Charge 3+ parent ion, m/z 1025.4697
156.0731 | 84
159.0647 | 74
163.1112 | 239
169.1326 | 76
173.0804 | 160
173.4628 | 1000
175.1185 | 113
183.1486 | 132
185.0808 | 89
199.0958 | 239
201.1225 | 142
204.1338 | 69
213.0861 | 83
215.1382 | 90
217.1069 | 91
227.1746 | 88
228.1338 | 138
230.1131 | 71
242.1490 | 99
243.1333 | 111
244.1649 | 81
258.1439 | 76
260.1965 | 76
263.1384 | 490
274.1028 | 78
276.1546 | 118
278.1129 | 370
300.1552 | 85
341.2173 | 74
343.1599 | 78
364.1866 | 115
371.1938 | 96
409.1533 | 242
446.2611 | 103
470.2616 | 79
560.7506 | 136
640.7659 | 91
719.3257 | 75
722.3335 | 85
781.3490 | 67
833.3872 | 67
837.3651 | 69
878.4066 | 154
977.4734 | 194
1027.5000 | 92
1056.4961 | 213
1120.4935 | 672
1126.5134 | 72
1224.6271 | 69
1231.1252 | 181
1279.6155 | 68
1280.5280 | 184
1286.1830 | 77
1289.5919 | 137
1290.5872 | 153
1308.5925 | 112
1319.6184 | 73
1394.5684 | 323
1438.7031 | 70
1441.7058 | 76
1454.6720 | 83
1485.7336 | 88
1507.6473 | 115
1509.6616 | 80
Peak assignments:
276.1546 y2 +EK
446.2611 y4 +GL
722.3335 y6 +M(+15.99)E
837.3651 y7 +D
1120.4935 y9 +PW
560.7506 y9++
1280.5280 y10 +C(+57.02)
640.7659 y10++
1394.5684 y11 +N
1507.6473 y12 +L
278.1129 b2 +YN
409.1533 b3 +M
878.4066 b7
977.4734 b8 +V
258.1439 y2-H2O
1056.4961 y9-CH4SO
1289.5919 b12-H2O
300.1552 EGL internal
341.2173 LLN internal
371.1938 QEL internal
470.2616 VQEL internal
1290.5872 b12-H2O isotope
Rank 1: YNMVQELVDGGTFLLNC(+57.02)PWDM(+15.99)EGLEK
Confidence: 0.99
Modifications: carbamidomethylation on C17 and oxidation on M21 | Formula: C135H204N32O44S3 | Calculated mass: 3073.3871 Da | Intensity explained: 41% | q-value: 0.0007

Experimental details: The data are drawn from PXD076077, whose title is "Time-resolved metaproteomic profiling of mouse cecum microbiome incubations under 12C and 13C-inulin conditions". The protein sample was treated with trypsin for digestion. Run on Orbitrap Fusion, fragmented with HCD.